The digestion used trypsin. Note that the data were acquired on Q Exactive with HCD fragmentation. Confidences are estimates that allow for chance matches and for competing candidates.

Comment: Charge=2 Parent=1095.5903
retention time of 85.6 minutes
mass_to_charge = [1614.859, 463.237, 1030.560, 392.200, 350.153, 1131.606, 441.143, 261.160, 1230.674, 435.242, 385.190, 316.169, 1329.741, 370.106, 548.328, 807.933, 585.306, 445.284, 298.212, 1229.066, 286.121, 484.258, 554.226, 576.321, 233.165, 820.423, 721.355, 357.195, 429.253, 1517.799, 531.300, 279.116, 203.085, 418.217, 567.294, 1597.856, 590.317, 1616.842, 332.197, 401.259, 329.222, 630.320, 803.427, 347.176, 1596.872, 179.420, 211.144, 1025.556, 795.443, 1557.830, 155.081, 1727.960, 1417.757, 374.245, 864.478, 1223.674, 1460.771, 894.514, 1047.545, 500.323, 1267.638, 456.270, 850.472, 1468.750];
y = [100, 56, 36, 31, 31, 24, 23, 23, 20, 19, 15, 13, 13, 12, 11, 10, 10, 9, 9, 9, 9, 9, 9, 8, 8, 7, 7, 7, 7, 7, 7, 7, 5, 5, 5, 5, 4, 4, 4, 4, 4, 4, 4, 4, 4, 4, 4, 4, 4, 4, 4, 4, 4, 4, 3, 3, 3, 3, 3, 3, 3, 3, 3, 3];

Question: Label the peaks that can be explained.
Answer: y5 at 590.317 | y6 +M at 721.355 | y7 +V at 820.423 | y9 +PI at 1030.560 | y10 +T at 1131.606 | y11 +V at 1230.674 | y12 +V at 1329.741 | y14 +GM at 1517.799 | y15 +P at 1614.859 | y15++ at 807.933 | y16++ +L at 864.478 | b2 +IF at 261.160 | b3 +M at 392.200 | b4 +A at 463.237 | b5 +L at 576.321 | a2 at 233.165 | a4 at 435.242 | a5 at 548.328 | PG internal at 155.081 | MA internal at 203.085 | LP internal at 211.144 | FM internal at 279.116 | PGM internal at 286.121 | MAL internal at 316.169 | FMA internal at 350.153 | PGMV internal at 385.190 | PGMVV internal at 484.258 | PGMVVT internal at 585.306

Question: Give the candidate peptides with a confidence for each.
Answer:
* IFMALPGMVVTPIVMNSLEK (0.99)